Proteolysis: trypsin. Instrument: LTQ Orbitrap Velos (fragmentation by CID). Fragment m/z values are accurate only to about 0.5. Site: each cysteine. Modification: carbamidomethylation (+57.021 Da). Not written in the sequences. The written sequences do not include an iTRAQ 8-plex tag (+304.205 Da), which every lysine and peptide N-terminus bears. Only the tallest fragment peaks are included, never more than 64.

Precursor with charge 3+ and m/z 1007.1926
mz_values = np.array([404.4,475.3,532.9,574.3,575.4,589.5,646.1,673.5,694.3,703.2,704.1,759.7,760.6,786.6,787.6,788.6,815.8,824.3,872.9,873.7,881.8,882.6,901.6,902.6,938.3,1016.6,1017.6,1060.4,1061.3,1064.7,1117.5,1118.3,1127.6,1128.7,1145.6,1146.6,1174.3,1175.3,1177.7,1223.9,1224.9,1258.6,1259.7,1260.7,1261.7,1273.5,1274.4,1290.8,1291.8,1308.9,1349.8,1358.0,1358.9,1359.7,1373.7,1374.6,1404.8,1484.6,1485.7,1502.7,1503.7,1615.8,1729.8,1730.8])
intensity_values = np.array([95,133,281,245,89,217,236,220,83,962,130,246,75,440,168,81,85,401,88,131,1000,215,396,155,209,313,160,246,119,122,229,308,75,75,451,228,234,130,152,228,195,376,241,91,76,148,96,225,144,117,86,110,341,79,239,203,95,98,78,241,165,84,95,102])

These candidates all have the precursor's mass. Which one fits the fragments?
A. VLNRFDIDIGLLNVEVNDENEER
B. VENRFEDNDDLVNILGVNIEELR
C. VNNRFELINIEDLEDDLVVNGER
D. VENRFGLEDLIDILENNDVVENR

Selected: C, VNNRFELINIEDLEDDLVVNGER.

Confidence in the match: 99%
Peak labels:
404.4  b1
475.3  y4
532.9  b6^2+
574.3  y5
575.4  y5 isotope
589.5  b7^2+
646.1  b8^2+
673.5  y6
703.2  b9^2+
759.7  b10^2+
786.6  y7
787.6  y7 isotope
824.3  b11^2+
881.8  b12^2+
901.6  y8
902.6  y8 isotope
938.3  b13^2+
1016.6  y9
1017.6  y9 isotope
1060.4  b15^2+
1064.7  b6
1117.5  b16^2+
1127.6  y10-H2O
1145.6  y10
1146.6  y10 isotope
1174.3  b17^2+
1177.7  b7
1223.9  b18^2+
1258.6  y11
1259.7  y11 isotope
1273.5  b19^2+
1290.8  b8
1291.8  b8 isotope
1308.9  y22^2+
1349.8  b21-H2O^2+
1358.9  b21^2+
1373.7  y12
1374.6  y12 isotope
1404.8  b9
1502.7  y13
1503.7  y13 isotope
1615.8  y14
1729.8  y15
1730.8  y15 isotope